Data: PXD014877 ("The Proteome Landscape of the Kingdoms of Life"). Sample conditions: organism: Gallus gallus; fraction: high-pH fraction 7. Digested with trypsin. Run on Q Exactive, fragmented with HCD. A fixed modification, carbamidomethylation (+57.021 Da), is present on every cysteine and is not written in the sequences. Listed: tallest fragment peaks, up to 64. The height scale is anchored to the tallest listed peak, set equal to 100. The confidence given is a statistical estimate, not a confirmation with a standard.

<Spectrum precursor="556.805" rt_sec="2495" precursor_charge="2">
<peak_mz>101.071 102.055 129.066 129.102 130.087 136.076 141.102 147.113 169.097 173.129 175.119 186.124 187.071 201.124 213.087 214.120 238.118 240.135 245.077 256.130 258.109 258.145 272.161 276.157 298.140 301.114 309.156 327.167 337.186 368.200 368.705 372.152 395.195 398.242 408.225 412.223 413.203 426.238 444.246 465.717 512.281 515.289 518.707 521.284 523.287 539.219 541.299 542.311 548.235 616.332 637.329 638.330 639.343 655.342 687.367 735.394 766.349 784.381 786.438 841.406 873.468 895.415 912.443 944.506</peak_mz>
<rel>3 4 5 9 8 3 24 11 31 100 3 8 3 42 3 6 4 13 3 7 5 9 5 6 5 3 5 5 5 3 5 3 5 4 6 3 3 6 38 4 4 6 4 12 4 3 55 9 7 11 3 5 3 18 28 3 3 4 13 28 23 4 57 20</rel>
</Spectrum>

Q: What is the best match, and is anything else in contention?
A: APASVATAPAEK (0.90)

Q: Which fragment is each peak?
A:
y4: 444.246
b2: 169.097
y7: 687.367
a2: 141.102
y9: 873.468
y10: 944.506
y8: 786.438
b3: 240.135
y11²⁺: 521.284
y1: 147.113
y6: 616.332
y2-H2O: 258.145
y1-H2O: 129.102
y1-NH3: 130.087
int(PAS): 256.130
b5: 426.238
y5: 515.289
y2: 276.157
b5-H2O: 408.225
b4-H2O: 309.156
int(PAE): 298.140
int(VAT): 272.161
b4: 327.167
y11-H2O²⁺: 512.281
int(PAS-H2O): 238.118
imm. E: 102.055
a5: 398.242

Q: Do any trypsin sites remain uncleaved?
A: None were missed.

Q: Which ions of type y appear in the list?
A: y1, y2, y4, y5, y6, y7, y8, y9, y10 and y11.

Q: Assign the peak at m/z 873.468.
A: Identity of m/z 873.468: y9 - the last 9 residues (SVATAPAEK), charge 1+.